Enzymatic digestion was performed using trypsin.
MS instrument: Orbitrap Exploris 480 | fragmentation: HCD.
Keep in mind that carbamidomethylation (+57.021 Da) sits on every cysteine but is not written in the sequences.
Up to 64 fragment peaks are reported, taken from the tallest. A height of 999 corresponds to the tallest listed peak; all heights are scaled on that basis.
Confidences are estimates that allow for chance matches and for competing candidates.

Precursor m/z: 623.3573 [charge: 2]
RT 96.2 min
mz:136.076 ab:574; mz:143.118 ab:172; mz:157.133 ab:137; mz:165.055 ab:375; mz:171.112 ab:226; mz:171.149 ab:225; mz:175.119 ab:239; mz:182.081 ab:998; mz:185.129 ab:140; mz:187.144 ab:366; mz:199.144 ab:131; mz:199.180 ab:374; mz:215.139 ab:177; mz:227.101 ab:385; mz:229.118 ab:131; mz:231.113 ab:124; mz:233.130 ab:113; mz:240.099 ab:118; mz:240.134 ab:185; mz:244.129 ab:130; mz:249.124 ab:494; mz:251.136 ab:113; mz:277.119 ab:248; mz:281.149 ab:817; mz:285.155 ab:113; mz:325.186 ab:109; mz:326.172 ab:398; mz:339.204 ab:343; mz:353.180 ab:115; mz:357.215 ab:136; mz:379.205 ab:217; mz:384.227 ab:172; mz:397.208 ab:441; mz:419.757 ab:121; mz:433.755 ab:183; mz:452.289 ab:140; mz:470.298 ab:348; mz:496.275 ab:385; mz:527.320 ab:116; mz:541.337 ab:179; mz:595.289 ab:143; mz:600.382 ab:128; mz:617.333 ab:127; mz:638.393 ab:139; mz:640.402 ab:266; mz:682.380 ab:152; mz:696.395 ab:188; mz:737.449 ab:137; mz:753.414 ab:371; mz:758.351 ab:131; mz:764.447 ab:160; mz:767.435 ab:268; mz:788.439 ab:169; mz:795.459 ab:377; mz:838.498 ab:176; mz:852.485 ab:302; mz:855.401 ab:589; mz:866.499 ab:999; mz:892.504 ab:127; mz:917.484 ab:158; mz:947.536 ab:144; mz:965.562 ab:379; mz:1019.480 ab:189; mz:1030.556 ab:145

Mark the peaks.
{"182.08": "y1 +Y", "281.15": "y2 +V", "229.12": "b2 +ID", "357.22": "b3 +K", "470.30": "b4 +L", "696.40": "b6 +PE", "795.46": "b7 +V", "866.50": "b8 +A", "433.76": "b8^2", "965.56": "b9 +V", "339.20": "b3-H2O", "452.29": "b4-H2O", "838.50": "a8", "326.17": "internal PEV", "397.21": "internal PEVA", "496.28": "internal PEVAV", "136.08": "Y immonium"}

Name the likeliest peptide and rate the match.
IDKLPEVAVVY
Confidence: 99%

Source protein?
Periplasmic L-asparaginase II (ansB, Q1LN10), residues 257 to 267.